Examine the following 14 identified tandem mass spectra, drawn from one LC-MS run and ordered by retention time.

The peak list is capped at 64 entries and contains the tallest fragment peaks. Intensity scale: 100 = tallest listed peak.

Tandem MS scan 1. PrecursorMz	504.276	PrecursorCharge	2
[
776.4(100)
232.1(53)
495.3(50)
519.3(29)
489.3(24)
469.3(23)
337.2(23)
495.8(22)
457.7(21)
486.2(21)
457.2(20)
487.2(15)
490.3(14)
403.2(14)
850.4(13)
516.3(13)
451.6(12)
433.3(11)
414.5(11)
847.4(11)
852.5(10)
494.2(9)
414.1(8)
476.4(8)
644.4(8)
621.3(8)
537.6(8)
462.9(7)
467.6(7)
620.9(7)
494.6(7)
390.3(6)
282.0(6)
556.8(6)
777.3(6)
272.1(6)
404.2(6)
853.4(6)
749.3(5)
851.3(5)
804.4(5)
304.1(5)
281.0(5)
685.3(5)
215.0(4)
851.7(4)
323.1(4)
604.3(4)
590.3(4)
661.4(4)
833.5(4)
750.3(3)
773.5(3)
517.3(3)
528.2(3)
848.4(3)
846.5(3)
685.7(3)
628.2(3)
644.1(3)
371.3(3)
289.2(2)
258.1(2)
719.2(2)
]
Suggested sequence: [TMTpro]-VDAADGR [0.98]
Peak identities:
y2 232.1
y5 489.3
y6 604.3
b2 519.3
b3 590.3
b4 661.4
b5 776.4
b6 833.5
precursor-H2O^2 495.3
b5 M+1 777.3

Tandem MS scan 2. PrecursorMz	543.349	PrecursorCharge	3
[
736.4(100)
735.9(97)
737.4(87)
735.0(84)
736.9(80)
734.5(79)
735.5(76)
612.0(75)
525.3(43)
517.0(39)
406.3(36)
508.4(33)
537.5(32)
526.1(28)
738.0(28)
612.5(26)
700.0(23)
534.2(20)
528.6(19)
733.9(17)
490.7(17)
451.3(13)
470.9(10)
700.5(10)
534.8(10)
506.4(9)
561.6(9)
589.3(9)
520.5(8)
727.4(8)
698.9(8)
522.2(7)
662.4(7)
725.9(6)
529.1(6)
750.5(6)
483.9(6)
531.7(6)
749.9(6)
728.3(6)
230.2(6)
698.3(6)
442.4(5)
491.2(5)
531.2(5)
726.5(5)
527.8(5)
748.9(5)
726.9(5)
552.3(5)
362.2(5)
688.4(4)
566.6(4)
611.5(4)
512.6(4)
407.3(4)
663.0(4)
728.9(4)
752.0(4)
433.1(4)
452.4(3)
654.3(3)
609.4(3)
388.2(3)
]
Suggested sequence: [TMTpro]-TPNAGK[TMTpro]K[TMTpro] [0.90]
Peak identities:
y1 451.3
y3^2 470.9
y4^2 506.4
y6^2 612.0
b1 406.3
b4 688.4
b6^2 or a3 589.3
precursor-H2O^3 537.5
b1 M+1 407.3
y1 M+1 452.4

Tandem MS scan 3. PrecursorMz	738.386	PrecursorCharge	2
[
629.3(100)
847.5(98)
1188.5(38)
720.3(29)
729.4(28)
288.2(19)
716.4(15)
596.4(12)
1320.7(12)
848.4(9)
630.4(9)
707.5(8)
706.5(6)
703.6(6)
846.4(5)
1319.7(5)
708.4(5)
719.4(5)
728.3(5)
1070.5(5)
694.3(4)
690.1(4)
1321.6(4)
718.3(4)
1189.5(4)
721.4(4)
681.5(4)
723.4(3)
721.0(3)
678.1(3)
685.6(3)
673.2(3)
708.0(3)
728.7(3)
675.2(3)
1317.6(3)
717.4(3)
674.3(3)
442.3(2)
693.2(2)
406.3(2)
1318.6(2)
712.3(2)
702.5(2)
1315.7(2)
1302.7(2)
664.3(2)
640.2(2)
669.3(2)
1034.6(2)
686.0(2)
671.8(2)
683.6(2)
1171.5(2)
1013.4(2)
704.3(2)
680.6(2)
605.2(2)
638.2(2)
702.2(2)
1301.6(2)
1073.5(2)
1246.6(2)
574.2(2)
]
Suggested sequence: [TMTpro]-TGPTADPEDLR [0.99]
Peak identities:
y2 288.2
y5 629.3
y10 1070.5
b1 406.3
b6 847.5
b8 1073.5
b9 1188.5
b10 1301.6
precursor-H2O^2 729.4
y5 M+1 630.4
b6 M+1 848.4
b9 M+1 1189.5

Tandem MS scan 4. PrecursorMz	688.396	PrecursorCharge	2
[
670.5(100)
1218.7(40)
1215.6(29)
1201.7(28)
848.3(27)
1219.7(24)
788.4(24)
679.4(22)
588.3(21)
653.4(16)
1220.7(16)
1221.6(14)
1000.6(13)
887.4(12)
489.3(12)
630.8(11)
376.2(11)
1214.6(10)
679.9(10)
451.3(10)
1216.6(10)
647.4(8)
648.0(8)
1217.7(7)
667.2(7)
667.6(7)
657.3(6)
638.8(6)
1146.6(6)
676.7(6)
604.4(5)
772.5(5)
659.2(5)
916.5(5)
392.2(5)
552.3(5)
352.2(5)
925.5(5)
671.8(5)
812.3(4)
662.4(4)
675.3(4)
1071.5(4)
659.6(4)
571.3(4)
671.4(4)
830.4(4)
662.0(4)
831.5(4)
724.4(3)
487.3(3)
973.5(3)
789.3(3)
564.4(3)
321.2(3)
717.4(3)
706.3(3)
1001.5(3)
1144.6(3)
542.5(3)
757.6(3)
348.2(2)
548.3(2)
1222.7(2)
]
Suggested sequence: [TMTpro]-AIVAEQGLDR [0.99]
Peak identities:
y6 717.4
y7 788.4
y8 887.4
y9 1000.6
b1 376.2
b2 489.3
b6 916.5
b7 973.5
b9 1201.7
y5-NH3 571.3
a1 348.2
y5 or b3 588.3
precursor-H2O^2 679.4
y7 M+1 789.3
y9 M+1 1001.5

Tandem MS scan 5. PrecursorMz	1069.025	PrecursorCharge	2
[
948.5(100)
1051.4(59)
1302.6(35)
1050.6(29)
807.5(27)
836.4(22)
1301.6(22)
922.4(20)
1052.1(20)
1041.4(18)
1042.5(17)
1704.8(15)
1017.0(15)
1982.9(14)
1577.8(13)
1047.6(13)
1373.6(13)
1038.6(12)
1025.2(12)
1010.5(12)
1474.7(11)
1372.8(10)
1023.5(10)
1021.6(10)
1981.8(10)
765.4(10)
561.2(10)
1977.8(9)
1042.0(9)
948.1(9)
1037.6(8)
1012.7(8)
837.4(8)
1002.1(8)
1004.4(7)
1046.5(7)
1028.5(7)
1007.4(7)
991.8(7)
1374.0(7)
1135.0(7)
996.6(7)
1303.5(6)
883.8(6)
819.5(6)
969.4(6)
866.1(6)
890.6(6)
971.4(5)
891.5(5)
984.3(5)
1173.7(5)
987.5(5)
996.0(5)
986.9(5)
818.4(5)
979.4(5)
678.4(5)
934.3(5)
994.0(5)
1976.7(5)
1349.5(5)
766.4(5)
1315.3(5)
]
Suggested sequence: [TMTpro]-ETETAPQWLTDEEQR [0.90]
Peak identities:
y4 561.2
y7 890.6
y10 1301.6
y11 1372.8
b4 765.4
b5 836.4
b5-H2O 818.4
b4 M+1 766.4
b5 M+1 837.4

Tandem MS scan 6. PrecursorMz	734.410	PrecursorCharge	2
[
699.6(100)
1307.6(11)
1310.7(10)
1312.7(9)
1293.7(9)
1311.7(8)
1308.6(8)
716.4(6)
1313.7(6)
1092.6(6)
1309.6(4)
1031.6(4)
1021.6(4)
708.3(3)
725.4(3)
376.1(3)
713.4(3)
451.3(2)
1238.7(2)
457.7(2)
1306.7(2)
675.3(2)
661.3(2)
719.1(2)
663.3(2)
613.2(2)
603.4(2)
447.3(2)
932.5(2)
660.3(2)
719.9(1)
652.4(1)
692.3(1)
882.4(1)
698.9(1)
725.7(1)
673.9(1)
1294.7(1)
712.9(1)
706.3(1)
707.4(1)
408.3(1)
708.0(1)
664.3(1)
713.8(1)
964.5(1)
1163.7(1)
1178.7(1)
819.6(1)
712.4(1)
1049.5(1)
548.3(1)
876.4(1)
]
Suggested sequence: [TMTpro]-AAGVETVVFDR [0.90]
Peak identities:
y9 1021.6
y10 1092.6
b1 376.1
b8 1031.6
b10 1293.7
precursor-H2O^2 725.4
b10 M+1 1294.7

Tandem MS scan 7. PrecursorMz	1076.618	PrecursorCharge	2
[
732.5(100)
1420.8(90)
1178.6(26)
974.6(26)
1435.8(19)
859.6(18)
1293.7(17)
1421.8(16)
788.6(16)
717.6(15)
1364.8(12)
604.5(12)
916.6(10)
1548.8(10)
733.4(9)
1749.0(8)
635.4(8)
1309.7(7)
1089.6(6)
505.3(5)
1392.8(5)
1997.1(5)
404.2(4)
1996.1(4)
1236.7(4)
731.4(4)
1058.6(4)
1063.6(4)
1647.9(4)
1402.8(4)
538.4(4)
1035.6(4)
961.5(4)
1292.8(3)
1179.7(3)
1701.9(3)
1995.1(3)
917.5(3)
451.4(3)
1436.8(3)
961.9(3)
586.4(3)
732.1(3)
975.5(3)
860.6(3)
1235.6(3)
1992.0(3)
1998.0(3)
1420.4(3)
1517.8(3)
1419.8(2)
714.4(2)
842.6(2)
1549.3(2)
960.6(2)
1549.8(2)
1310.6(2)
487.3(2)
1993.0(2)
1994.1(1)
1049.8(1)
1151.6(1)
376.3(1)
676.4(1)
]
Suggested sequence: [TMTpro]-VTVIAAGFDGGQPPSK[TMTpro] [0.99]
Peak identities:
y1 451.4
y2 538.4
y3 635.4
y4 732.5
y7 974.6
y8 1089.6
y9 1236.7
y10 1293.7
y11 1364.8
y12 1435.8
y13 1548.8
y14 1647.9
y15 1749.0
b1 404.2
b2 505.3
b3 604.5
b4 717.6
b5 788.6
b6 859.6
b7 916.6
b8 1063.6
b9 1178.6
b10 1235.6
b11 1292.8
b12 1420.8
b13 1517.8
b15 1701.9
y4-H2O 714.4
b2-H2O 487.3
b3-H2O 586.4
b12-H2O 1402.8
a1 376.3
a8 1035.6
a12 1392.8
y4 M+1 733.4
y7 M+1 975.5
b9 M+1 1179.7
b12 M+1 1421.8
y12 M+1 1436.8

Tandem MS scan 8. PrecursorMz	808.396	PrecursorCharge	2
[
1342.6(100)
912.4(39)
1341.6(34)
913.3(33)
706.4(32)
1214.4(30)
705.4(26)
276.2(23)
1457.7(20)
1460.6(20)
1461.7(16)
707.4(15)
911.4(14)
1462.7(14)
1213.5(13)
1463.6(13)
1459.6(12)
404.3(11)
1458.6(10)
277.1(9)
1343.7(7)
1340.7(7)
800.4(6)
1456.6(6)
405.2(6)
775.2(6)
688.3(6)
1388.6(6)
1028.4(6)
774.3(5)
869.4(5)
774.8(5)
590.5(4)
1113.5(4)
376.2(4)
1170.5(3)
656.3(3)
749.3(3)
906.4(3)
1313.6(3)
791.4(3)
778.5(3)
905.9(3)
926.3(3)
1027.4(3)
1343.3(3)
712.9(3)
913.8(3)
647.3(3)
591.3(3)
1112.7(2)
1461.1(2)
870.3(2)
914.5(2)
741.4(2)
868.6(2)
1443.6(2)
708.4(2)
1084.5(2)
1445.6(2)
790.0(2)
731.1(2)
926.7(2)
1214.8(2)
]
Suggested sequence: [TMTpro]-VWDYGWGGDTR [0.90]
Peak identities:
y2 276.2
y8 911.4
b1 404.3
b2 590.5
b3 705.4
b4 868.6
b9 1340.7
a1 376.2

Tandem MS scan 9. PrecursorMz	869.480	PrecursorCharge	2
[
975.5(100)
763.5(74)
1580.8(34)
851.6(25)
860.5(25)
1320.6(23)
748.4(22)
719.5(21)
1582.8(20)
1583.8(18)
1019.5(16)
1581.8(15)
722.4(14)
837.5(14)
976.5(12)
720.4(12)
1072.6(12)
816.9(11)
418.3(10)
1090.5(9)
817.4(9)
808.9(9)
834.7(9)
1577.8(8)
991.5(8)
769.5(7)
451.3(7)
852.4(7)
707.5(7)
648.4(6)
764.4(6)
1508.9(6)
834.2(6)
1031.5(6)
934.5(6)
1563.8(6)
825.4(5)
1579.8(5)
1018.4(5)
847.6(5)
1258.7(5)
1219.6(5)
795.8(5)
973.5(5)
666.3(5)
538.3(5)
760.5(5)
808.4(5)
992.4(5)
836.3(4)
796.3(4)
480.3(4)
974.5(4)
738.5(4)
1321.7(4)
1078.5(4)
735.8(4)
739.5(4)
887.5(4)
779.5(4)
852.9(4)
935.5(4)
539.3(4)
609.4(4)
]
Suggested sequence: [TMTpro]-LTEDPVLWAYAR [0.99]
Peak identities:
y4 480.3
y5 666.3
y6 779.5
y8 975.5
y9 1090.5
y10 1219.6
y11 1320.6
b1 418.3
b3 648.4
b4 763.5
b7 1072.6
b8 1258.7
b11 1563.8
b4 M+1 764.4
y8 M+1 976.5
y11 M+1 1321.7

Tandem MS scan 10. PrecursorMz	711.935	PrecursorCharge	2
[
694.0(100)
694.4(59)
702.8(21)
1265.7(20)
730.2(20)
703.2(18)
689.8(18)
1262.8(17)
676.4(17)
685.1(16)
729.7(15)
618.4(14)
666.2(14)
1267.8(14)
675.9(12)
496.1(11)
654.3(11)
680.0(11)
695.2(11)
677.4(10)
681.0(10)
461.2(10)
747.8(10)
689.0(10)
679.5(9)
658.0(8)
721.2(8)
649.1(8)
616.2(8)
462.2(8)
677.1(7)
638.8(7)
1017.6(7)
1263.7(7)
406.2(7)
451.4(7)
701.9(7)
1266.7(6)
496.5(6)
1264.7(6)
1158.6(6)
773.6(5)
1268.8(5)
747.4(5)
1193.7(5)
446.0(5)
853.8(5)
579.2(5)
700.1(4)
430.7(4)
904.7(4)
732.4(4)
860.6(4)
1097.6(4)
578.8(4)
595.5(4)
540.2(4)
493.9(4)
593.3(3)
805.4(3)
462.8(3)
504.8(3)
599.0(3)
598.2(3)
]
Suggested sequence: [TMTpro]-TLVELFGLAR [0.90]
Peak identities:
y6 676.4
y7 805.4
y9 1017.6
b1 406.2
b3 618.4
b4 747.4
b5 860.6
precursor-H2O^2 702.8

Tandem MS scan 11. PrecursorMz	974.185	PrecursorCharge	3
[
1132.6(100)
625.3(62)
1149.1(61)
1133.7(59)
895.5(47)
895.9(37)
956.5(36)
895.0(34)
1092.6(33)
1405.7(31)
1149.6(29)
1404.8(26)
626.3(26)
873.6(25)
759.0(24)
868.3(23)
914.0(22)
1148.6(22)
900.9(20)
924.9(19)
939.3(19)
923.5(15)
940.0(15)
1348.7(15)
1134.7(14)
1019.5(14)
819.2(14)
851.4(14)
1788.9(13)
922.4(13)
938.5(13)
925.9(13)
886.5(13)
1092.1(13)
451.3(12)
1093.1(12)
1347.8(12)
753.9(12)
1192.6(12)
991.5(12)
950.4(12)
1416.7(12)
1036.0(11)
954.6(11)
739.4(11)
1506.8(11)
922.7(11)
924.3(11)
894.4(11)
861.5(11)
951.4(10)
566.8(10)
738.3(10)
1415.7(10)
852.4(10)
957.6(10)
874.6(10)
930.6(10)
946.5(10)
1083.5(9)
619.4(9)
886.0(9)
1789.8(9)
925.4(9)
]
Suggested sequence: [TMTpro]-TPASSGVDLPWTGPQTVALISEFSR [0.90]
Peak identities:
y5 625.3
y6 738.3
y7 851.4
y8 922.4
y12 1347.8
y13 1404.8
y16 1788.9
y16^2 895.0
b8 1019.5
b9 1132.6
b11 1415.7
b12^2 759.0
b16^2 950.4
b18^2 1036.0
b19^2 1092.6
b20^2 1149.1
b21^2 1192.6
y5 M+1 626.3
b9 M+1 1133.7
y16 M+1 1789.8

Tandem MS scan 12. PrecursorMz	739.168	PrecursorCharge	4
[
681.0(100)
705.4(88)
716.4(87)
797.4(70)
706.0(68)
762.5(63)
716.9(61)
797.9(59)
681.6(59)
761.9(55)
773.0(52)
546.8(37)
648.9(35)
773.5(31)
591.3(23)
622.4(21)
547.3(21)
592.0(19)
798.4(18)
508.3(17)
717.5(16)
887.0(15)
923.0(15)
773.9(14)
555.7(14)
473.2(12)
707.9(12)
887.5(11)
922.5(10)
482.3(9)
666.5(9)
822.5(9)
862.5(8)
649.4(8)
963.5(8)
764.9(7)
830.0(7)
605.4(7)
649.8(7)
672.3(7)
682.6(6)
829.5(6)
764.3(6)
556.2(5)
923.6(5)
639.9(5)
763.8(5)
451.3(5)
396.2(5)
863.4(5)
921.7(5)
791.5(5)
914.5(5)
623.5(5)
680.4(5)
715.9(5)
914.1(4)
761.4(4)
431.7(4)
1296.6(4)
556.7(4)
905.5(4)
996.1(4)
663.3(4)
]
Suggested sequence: [TMTpro]-SAEAGAATFADLIAPAVTAVSLNGK[TMTpro] [0.99]
Peak identities:
y1 451.3
y2 508.3
y3 622.4
y5 822.5
y6 921.7
y8^2 547.3
y11^2 681.0
y12^2 716.4
y13^2 773.0
y14^2 829.5
y15^2 887.0
y16^2 923.0
y17^2 996.1
b4 663.3
b6 791.5
b7 862.5
b8 963.5
b8^2 482.3
b9^2 555.7
b10^2 591.3
b11 1296.6
b12^2 705.4
b13^2 761.9
b14^2 797.4
y3-NH3 605.4
y12-NH3^2 or y12-H2O^2 707.9
y3 M+1 623.5
b7 M+1 863.4

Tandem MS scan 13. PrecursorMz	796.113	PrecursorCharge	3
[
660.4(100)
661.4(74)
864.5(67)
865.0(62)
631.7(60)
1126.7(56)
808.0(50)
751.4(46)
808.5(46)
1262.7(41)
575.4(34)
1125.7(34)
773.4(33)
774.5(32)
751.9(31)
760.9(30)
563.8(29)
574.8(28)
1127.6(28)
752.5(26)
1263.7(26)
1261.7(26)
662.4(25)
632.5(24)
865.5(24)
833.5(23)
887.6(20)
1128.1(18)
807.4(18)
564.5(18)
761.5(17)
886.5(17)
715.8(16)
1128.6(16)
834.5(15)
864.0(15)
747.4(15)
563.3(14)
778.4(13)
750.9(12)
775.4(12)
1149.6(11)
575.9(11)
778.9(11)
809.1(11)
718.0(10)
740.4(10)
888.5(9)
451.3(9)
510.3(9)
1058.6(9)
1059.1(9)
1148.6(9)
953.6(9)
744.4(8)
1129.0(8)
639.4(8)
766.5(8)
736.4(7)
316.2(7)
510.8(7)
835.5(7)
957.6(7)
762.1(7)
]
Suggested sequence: [TMTpro]-VSWGVWELPAALLPAGYPR [0.90]
Peak identities:
y5 563.3
y6 660.4
y7 773.4
y8 886.5
y9 957.6
y11 1125.7
y11^2 563.8
b5 833.5
b7 1148.6
b8 1261.7
b10^2 715.8
b11^2 751.4
b12^2 808.0
b13^2 864.5
b5 M+1 834.5

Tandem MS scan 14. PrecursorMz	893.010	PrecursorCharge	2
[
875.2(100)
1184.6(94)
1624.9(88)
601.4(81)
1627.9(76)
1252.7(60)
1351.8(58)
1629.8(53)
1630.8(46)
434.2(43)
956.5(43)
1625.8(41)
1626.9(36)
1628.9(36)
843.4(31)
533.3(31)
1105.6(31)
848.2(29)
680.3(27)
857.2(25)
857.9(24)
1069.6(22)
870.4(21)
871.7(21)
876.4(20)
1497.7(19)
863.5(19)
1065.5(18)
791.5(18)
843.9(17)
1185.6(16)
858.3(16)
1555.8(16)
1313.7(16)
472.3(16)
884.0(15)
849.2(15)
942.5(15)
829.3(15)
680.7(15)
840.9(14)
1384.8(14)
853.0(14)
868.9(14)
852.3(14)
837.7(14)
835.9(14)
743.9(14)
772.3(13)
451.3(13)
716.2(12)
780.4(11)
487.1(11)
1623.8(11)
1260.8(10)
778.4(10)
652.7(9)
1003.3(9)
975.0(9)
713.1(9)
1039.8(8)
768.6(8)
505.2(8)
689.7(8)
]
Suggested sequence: [TMTpro]-EVFYILDEAILR [0.99]
Peak identities:
y4 472.3
y5 601.4
y6 716.2
y7 829.3
y8 942.5
y9 1105.6
y10 1252.7
y11 1351.8
b1 434.2
b2 533.3
b3 680.3
b4 843.4
b5 956.5
b6 1069.6
b7 1184.6
b8 1313.7
b9 1384.8
b10 1497.7
precursor-H2O^2 884.0
b7 M+1 1185.6

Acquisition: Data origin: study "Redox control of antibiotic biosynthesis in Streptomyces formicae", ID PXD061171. Biological source: Streptomyces formicae. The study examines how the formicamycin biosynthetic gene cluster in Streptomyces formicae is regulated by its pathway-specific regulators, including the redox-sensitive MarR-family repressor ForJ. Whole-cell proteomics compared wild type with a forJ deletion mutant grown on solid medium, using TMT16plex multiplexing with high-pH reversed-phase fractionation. Experimental condition: material: whole-cell biomass; medium: SFM agar; time: 5 days growth. Protease: trypsin. Measured on Orbitrap Eclipse (CID). Fragment masses are of low resolution, good to about 0.5 m/z.